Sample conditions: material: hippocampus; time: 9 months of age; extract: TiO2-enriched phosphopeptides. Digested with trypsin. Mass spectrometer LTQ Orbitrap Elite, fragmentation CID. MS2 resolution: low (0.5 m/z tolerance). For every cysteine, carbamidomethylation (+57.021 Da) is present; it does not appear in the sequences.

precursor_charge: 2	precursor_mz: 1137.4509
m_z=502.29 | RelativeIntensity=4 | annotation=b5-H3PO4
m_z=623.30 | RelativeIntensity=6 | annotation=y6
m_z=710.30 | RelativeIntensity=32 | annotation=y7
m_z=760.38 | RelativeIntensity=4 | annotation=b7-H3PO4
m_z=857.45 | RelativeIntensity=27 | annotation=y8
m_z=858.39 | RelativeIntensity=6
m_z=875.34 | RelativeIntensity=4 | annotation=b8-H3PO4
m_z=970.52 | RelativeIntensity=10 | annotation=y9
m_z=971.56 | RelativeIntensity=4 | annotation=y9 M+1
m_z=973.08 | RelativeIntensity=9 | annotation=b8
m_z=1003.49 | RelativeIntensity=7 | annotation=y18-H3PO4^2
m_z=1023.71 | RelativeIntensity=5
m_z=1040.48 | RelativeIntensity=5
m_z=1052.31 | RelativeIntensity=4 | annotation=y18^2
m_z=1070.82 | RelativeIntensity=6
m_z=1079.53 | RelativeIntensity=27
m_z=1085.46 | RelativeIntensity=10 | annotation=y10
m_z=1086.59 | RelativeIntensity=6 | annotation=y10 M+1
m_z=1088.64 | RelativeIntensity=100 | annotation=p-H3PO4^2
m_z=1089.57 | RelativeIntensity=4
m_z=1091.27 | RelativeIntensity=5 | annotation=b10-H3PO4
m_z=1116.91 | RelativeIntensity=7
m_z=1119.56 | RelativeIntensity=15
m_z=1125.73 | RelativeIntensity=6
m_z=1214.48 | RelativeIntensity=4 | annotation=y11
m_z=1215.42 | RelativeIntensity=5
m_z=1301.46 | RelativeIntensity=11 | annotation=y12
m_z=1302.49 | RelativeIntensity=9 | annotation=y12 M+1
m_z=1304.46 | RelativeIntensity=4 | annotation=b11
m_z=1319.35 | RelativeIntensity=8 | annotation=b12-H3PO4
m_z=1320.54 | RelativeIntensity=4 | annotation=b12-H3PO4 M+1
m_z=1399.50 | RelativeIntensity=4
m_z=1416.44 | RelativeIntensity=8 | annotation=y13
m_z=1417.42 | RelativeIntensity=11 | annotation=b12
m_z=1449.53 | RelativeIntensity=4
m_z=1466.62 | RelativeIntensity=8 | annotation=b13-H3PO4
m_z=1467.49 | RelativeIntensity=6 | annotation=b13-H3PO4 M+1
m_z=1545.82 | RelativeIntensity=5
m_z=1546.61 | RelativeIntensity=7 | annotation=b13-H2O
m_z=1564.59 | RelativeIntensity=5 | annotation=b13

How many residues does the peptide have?
20 amino acid residues.

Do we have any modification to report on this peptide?
Yes, it carries phosphorylation on S4.

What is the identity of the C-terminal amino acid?
K = lysine.

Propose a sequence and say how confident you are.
{"GLFS(ph)DEEDSEDLFSSQSSSK": "99%"}

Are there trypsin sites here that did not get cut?
It has none.